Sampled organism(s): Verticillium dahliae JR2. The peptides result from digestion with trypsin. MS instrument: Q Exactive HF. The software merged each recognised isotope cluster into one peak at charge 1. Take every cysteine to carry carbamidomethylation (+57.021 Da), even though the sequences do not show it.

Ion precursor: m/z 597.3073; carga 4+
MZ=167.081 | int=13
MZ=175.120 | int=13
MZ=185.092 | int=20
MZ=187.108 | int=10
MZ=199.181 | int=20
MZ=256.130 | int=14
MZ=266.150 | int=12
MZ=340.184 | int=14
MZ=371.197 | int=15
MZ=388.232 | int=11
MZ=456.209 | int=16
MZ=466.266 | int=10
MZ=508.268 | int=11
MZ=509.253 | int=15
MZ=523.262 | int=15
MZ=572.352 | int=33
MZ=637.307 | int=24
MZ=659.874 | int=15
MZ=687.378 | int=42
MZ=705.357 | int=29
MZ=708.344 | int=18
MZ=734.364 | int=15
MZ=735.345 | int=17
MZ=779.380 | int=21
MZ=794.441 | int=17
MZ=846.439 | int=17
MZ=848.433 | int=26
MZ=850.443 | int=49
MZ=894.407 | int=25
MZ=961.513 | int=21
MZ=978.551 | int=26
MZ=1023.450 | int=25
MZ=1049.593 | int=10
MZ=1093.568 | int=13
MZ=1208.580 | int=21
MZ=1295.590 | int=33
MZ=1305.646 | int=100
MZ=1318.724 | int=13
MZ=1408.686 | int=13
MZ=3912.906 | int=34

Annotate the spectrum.
y1 +R 175.120, y4 +NYA 523.262, y5 +N 637.307, y6 +A 708.344, y7 +A 779.380, y8 +D 894.407, y9 +E 1023.450, y11 +GK 1208.580, y12 +S 1295.590, y13 +I 1408.686, b8 978.551, b4-18 508.268, b4-17 509.253, b6-18 734.364, b6-17 735.345, b7-17 848.433, b8-17 961.513

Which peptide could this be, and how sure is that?
QLFHPELLISGKEDAANNYAR
Probability: 0.99